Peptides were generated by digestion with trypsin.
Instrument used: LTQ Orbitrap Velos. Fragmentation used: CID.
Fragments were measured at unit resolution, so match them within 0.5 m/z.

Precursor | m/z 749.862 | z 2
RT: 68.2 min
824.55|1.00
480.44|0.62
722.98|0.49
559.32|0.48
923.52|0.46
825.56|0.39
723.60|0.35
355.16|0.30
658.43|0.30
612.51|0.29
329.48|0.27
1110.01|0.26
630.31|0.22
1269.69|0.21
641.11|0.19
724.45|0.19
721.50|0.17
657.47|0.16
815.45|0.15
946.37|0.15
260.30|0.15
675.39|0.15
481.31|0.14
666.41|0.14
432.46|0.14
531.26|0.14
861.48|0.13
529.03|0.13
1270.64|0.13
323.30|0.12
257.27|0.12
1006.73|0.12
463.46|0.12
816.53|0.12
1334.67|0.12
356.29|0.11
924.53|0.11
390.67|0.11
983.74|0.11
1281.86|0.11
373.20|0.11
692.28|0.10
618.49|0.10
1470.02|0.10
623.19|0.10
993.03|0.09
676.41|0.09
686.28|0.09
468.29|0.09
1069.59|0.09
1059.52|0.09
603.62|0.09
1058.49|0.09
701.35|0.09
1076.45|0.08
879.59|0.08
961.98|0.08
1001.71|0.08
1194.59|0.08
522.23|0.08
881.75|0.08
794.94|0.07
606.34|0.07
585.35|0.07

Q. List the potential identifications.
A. QTC[Carbamidomethyl]WVTGWGYLK
Confidence: 99%
Other contenders: none found

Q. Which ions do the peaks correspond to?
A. 260.30 = y2+; 373.20 = b3-NH3+; 480.44 = y4+; 481.31 = y4+ iso1; 559.32 = b4-NH3+; 658.43 = b5-NH3+; 666.41 = y5+; 675.39 = b5+; 723.60 = y6+; 724.45 = y6+ iso1; 815.45 = b7-H2O+; 824.55 = y7+; 825.56 = y7+ iso1; 923.52 = y8+; 924.53 = y8+ iso1; 1058.49 = b9-H2O+; 1059.52 = b9-NH3+; 1076.45 = b9+; 1269.69 = y10+; 1270.64 = y10+ iso1; 1334.67 = b11-H2O+